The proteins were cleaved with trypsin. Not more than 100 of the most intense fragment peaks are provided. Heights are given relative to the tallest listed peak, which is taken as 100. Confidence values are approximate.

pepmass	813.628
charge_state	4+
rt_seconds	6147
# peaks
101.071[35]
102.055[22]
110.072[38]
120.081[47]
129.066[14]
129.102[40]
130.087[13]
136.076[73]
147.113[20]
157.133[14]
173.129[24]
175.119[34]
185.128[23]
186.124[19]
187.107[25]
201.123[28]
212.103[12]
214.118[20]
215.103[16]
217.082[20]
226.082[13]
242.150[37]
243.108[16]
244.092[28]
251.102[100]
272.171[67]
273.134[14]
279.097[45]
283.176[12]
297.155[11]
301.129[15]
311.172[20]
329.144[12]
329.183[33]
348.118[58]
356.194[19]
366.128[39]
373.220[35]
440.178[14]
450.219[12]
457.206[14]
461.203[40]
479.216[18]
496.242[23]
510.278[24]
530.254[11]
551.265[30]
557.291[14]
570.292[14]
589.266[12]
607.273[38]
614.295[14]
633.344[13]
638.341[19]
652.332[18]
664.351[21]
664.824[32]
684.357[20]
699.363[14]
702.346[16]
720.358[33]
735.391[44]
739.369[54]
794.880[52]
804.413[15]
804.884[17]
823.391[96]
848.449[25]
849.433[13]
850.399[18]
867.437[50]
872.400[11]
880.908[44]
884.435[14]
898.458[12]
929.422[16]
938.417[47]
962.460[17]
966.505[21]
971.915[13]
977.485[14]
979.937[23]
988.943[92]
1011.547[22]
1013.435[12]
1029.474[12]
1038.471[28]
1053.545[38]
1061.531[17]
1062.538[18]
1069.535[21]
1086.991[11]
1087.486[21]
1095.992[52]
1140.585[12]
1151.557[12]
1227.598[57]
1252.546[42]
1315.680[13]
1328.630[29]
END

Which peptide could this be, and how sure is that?
DYSLQIQNVDVTDDGPYTC[Propionamide]SVQTQHTPR
Posterior probability: 90%

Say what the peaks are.
immonium Q at 101.071; immonium H at 110.072; immonium Y at 136.076; internal SL-CO at 173.129; y1 at 175.119; internal NV-CO at 186.124; internal SV at 187.107; internal SL at 201.123; internal NV at 214.118; internal VD at 215.103; internal TD at 217.082; internal LQ at 242.150; internal QN at 243.108; a2 at 251.102; y2 at 272.171; b2 at 279.097; internal SLQ-H2O at 311.172; internal NVD at 329.144; internal SLQ at 329.183; b3-H2O at 348.118; y3-NH3 at 356.194; b3 at 366.128; y3 at 373.220; internal QNVD at 457.206; b4-H2O at 461.203; b4 at 479.216; y4 at 510.278; y13³⁺ at 530.254; b5-H2O at 589.266; b5 at 607.273; y10²⁺ at 614.295; y5 at 638.341; y11²⁺ at 664.824; b6-H2O at 702.346; b6 at 720.358; y13²⁺ at 794.880; y14²⁺ at 823.391; y7-H2O at 849.433; y7 at 867.437; y15-NH3²⁺ at 872.400; y15²⁺ at 880.908; y16-H2O²⁺ at 929.422; y16²⁺ at 938.417; b8 at 962.460; y8 at 966.505; y17-H2O²⁺ at 979.937; y17²⁺ at 988.943; y18-H2O²⁺ at 1029.474; y18²⁺ at 1038.471; y9 at 1053.545; b9 at 1061.531; b9 13C at 1062.538; y19-H2O²⁺ at 1086.991; y19-NH3²⁺ at 1087.486; y19²⁺ at 1095.992; y10 at 1227.598; y11 at 1328.630

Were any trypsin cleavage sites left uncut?
No site was missed.

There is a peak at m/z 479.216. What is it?
What appears at m/z 479.216 is b4, namely the first 4 residues (DYSL), charge 1+.

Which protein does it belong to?
Neuronal growth regulator 1 (Negr1, Q80Z24), residues 94 to 121.